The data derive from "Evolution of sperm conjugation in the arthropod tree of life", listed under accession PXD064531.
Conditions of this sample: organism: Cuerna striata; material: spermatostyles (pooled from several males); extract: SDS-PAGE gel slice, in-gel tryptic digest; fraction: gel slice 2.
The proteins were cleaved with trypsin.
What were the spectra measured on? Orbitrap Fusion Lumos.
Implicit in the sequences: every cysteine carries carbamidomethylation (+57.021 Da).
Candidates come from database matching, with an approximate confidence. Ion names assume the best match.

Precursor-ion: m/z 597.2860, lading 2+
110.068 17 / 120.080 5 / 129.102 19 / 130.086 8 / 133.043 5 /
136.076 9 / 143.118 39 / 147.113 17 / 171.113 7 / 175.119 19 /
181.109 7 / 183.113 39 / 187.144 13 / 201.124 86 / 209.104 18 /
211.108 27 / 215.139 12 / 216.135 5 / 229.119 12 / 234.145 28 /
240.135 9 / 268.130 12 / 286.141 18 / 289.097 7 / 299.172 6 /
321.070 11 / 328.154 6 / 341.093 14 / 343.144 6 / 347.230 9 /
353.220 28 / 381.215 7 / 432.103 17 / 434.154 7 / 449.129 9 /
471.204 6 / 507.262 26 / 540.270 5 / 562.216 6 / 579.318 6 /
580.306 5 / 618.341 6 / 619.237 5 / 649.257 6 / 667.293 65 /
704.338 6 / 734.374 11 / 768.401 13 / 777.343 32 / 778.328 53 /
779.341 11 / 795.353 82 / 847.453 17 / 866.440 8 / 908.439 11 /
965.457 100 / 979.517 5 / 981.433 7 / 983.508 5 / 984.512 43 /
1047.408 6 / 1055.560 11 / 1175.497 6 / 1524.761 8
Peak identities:
  129.10 y1-H2O
  130.09 y1-NH3
  133.04 imm C(cam)
  143.12 internal-GI-CO
  147.11 y1
  171.11 internal-GI
  201.12 a2
  211.11 b2-H2O
  216.14 y2-H2O
  229.12 b2
  234.15 y2
  268.13 b3-H2O
  286.14 b3
  289.10 internal-QC
  299.17 internal-GIQ
  321.07 internal-CC
  347.23 y3
  381.22 b4-H2O
  434.15 internal-CCI
  449.13 internal-QCC
  507.26 y4
  562.22 internal-IQCC
  667.29 y5
  777.34 y6-H2O
  778.33 y6-NH3
  795.35 y6
  908.44 y7
  965.46 y8
Ranking:
  EVGIQCCISK [firm, 99%]
Elemental formula: C48H84N14O17S2
Calculated monoisotopic mass: 1192.5580 Da
Precursor error: -0.5 ppm
Share of listed intensity explained: 63%
Backbone bonds with an ion: 8 of 9
Neutral mass: 1192.557 Da
Order not fixed by the main ion series: E1-V2